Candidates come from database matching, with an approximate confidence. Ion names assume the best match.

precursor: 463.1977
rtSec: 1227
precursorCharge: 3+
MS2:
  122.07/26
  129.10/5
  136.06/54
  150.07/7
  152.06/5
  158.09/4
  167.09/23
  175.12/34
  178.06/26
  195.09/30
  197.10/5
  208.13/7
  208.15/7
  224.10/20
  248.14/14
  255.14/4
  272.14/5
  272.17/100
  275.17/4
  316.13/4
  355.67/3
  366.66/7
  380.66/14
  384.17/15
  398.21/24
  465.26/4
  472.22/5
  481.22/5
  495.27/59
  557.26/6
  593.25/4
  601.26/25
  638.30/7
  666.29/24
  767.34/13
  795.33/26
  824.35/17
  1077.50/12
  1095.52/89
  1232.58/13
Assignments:
- 158.09: y(1)-NH3
- 167.09: a(2)
- 175.12: y(1)
- 195.09: b(2)
- 248.14: y(5)-H3PO4 2+
- 255.14: y(2)-NH3
- 272.17: y(2)
- 398.21: y(4)-H3PO4
- 472.22: int. GREE
- 495.27: y(5)-H3PO4
- 593.25: y(5)
- 638.30: a(6)
- 666.29: b(6)
- 767.34: a(7)
- 795.33: b(7)
- 1095.52: y(10)-H3PO4
- 1232.58: y(11)-H3PO4
Putative peptide: GHGREEEPGS(+79.97)PR (0.99)
Chemical formula: C52H83N20O23P | Bonds covered: 5 of 11 | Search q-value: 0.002 | Source protein: Tumor suppressor candidate gene 1 protein homolog (Tusc1, Q673H1) | Position in protein: 137-148 | Protein's organism: Mus musculus | Measured neutral mass: 1386.571 Da | Order not shown by the fragments: G1-H2, G3-E6, P8-S10

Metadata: Species of origin: Mus musculus. Digestion was done with trypsin. Measurements were performed with Q Exactive HF as the instrument.